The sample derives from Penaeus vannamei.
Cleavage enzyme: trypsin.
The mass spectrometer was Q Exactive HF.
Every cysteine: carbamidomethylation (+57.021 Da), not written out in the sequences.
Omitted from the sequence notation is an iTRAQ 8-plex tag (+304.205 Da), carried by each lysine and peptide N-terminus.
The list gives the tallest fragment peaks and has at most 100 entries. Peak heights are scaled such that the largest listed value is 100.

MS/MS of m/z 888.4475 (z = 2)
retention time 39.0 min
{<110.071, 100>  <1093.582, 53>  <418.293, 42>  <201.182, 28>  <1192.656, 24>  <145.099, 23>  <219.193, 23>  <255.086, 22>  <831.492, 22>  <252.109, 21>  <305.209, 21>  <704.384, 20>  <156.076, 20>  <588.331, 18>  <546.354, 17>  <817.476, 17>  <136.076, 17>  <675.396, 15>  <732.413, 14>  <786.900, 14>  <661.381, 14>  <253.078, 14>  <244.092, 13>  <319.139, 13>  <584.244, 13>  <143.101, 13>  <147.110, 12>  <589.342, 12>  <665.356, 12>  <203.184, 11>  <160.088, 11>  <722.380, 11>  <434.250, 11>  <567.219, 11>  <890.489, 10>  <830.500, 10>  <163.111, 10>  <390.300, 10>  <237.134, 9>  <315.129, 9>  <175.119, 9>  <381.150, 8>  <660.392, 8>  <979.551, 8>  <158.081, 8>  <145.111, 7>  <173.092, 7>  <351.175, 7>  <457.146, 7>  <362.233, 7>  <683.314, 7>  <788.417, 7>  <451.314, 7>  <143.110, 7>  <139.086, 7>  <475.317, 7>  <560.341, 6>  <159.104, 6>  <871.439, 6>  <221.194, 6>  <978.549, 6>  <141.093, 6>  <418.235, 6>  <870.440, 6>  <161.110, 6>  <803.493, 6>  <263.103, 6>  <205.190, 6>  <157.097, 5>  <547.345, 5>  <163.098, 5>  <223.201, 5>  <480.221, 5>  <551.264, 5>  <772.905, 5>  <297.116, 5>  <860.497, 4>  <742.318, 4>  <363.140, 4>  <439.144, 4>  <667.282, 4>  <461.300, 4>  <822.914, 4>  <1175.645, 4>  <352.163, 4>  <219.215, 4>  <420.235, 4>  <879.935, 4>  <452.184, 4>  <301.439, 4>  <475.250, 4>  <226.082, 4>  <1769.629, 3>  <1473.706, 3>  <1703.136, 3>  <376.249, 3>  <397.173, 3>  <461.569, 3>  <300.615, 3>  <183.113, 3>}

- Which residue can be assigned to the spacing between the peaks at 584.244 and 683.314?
  Observed 99.070, residue mass 99.068, matched to valine (V).

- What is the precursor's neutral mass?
  First m/z − 1.00728, then × 2: 1774.880 Da.

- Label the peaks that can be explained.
  584.244 (y5); 683.314 (y6 +V); 418.293 (b1 +I); 546.354 (b2 +Q); 675.396 (b3 +E); 732.413 (b4 +G); 831.492 (b5 +V); 978.549 (b6 +F); 1093.582 (b7 +D); 1192.656 (b8 +V); 665.356 (b9++ +H); 722.380 (b10++ +N); 786.900 (b11++ +E); 315.129 (y3-H2O); 567.219 (y5-NH3); 1175.645 (b8-NH3); 390.300 (a1); 803.493 (a5); 879.935 (p-NH3++); 351.175 (internal-VHN); 352.163 (internal-DVH); 363.140 (internal-HNE-H2O); 381.150 (internal-HNE); 480.221 (internal-VHNE); 110.071 (H immonium); 305.209 (whole tag)

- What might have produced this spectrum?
  IQEGVFDVHNEAN
Conf.: very strong, 99%
Alternatives: none close

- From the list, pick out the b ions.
  b1, b2, b3, b4, b5, b6, b7, b8, b9, b10 and b11.